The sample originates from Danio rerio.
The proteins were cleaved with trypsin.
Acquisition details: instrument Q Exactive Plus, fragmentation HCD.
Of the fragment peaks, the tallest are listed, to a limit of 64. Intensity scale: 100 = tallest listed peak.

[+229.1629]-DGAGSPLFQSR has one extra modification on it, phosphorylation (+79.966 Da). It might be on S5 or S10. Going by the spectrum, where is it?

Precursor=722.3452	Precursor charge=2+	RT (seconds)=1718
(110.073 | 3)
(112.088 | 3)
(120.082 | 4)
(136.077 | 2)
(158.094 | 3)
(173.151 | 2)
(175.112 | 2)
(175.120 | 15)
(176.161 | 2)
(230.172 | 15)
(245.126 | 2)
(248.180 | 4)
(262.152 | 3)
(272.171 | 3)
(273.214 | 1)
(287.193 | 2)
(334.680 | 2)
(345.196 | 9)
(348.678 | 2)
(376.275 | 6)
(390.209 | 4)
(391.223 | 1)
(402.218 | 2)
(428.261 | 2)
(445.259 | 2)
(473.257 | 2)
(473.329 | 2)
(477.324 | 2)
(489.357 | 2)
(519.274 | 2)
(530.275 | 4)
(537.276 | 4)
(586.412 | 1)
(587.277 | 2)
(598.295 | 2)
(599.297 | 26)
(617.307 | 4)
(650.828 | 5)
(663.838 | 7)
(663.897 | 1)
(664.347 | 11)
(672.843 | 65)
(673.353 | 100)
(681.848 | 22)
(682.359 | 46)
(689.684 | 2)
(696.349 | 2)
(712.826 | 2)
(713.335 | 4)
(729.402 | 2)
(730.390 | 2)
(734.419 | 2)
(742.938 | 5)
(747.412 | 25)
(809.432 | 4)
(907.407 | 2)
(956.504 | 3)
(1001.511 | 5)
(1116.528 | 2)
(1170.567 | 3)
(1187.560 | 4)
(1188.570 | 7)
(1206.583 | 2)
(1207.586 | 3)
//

The peptide is [+229.1629]-DGAGS[+79.9663]PLFQSR, with the modification on S5. Looking at y3 at 390.209, y4 at 537.276 and y6 at 747.412, the match is with S5, not with S10.

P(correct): 99%
Peak labels: 175.120 = y1, 262.152 = y2, 390.209 = y3, 537.276 = y4, 747.412 = y6, 345.196 = b1, 402.218 = b2, 473.257 = b3, 530.275 = b4, 907.407 = b7, 158.094 = y1-NH3, 245.126 = y2-NH3, 729.402 = y6-H2O, 730.390 = y6-NH3, 1001.511 = y10-H3PO4, 599.297 = b5-H3PO4, 696.349 = b6-H3PO4, 809.432 = b7-H3PO4, 956.504 = b8-H3PO4, 445.259 = a3, 673.353 = precursor-H3PO4++, 713.335 = precursor-H2O++, 120.082 = F immonium, 230.172 = tag ion